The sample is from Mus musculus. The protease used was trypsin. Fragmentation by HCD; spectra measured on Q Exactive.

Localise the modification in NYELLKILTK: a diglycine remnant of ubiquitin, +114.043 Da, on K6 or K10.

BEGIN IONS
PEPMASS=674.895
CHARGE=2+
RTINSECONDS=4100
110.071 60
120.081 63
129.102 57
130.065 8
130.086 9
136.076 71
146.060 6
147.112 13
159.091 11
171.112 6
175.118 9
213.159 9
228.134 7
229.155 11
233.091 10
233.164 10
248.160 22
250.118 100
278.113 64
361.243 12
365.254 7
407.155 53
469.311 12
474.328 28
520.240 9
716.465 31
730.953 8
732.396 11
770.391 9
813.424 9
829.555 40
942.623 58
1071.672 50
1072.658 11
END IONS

The answer is K6, corresponding to NYELLK(+114.04)ILTK. y(1)+ at 147.112, y(2)+ at 248.160 and y(4)+ at 474.328 will fit K6 but will not fit K10.

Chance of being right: 0.99
Fragment ions:
ion	m/z
y(1)-H2O+	129.102
y(1)-NH3+	130.086
Imm-Y	136.076
y(1)+	147.112
y(2)+	248.160
a(2)+	250.118
b(2)+	278.113
y(3)+	361.243
b(3)+	407.155
int(LLK(+114.04))	469.311
y(4)+	474.328
b(4)+	520.240
y(5)+	716.465
y(6)+	829.555
y(7)+	942.623
y(8)+	1071.672